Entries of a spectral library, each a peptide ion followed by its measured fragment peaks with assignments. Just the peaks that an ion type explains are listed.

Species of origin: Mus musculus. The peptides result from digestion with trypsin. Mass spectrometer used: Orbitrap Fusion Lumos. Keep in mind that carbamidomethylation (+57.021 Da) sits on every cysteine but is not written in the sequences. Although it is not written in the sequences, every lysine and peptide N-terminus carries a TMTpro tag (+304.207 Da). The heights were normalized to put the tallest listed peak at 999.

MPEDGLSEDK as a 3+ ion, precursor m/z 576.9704
[305.214,325] <whole tag> | [342.129,108] <internal-PED> | [408.260,128] <a1> | [436.254,999] <b1> | [451.319,800] <y1> | [566.346,469] <y2> | [662.350,133] <b3> | [695.388,191] <y3> | [777.376,191] <b4> | [782.420,240] <y4>
[834.397,633] <b5>
Est. probability: 99%

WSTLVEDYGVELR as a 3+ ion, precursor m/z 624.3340
[136.076,999] <Y immonium> | [175.119,320] <y1> | [288.203,376] <y2> | [305.214,390] <whole tag> | [491.293,262] <b1> | [573.335,591] <y5> | [578.325,235] <b2> | [661.362,804] <b3-H2O> | [679.373,902] <b3> | [736.398,745] <y6>
[764.461,190] <a4> | [774.446,186] <b4-H2O> | [792.456,768] <b4> | [851.424,503] <y7> | [980.466,652] <y8> | [1079.542,294] <y9>
Est. probability: 99%

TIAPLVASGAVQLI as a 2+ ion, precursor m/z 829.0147
[171.112,49] <internal-VA> | [183.149,39] <internal-PL-CO> | [198.087,48] <internal-ASG-H2O> | [211.143,62] <internal-PL> | [214.154,51] <internal-QL-CO> | [216.097,75] <internal-ASG> | [228.134,121] <internal-VQ> | [242.149,47] <internal-QL> | [287.135,41] <internal-ASGA> | [305.214,73] <whole tag>
[310.212,49] <internal-PLV> | [355.233,77] <y3-H2O> | [406.261,136] <b1> | [519.345,204] <b2> | [590.382,823] <b3> | [772.523,82] <a5> | [800.518,999] <b5> | [899.586,278] <b6> | [970.623,142] <b7> | [1114.673,40] <b9>
[1185.712,56] <b10>
Est. probability: 99%

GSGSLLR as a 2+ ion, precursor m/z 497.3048
[158.092,208] <y1-NH3> | [175.119,999] <y1> | [271.176,134] <y2-NH3> | [305.214,319] <whole tag> | [565.327,150] <a4> | [575.312,86] <b4-H2O> | [593.322,560] <b4> | [678.411,158] <a5> | [688.393,100] <b5-H2O> | [706.407,227] <b5>
Est. probability: 95%

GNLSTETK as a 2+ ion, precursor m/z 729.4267
[305.214,615] <whole tag> | [362.235,588] <b1> | [448.283,265] <a2> | [451.319,595] <y1> | [476.278,999] <b2> | [552.367,571] <y2> | [561.367,587] <a3> | [589.362,624] <b3> | [648.399,109] <a4> | [658.382,151] <b4-H2O>
[663.400,86] <y3-H2O> | [676.394,483] <b4> | [681.409,273] <y3> | [759.433,99] <b5-H2O> | [777.442,325] <b5> | [782.456,296] <y4> | [851.478,81] <y5-H2O> | [869.488,312] <y5> | [878.487,168] <a6> | [888.469,98] <b6-H2O>
[906.483,552] <b6> | [982.573,109] <y6> | [1007.529,153] <b7>
Est. probability: 99%